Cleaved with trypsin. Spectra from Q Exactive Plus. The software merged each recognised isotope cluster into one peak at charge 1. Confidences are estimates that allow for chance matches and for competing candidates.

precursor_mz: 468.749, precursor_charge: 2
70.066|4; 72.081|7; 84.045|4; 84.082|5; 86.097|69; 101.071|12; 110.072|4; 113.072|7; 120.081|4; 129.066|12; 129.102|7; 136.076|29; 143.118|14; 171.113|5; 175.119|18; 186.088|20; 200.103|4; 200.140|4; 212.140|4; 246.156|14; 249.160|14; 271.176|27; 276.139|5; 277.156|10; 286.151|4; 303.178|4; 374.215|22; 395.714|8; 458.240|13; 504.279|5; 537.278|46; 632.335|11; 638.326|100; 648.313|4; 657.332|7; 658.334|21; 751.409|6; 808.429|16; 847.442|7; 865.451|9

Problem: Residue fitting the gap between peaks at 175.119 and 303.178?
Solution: The residue matching the gap of 128.059 is glutamine (Q), residue mass 128.059.

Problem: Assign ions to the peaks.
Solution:
84.045 → imm(Q-NH3)
86.097 → imm(L/I)
101.071 → a(2)
129.066 → b(2)
136.076 → imm(Y)
143.118 → internal-GL-CO
171.113 → internal-GL
175.119 → y(1)
186.088 → b(3)
200.103 → internal-AQ
286.151 → y(2)-NH3
303.178 → y(2)
374.215 → y(3)
395.714 → y(7)-H2O 2+
537.278 → y(4)
638.326 → y(5)
751.409 → y(6)
808.429 → y(7)
847.442 → y(8)-H2O
865.451 → y(8)

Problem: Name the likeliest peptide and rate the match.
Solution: AGGLTYAQR (0.99)

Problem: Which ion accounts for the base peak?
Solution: m/z 638.326 represents y(5), namely the last 5 residues (TYAQR), charge 1+.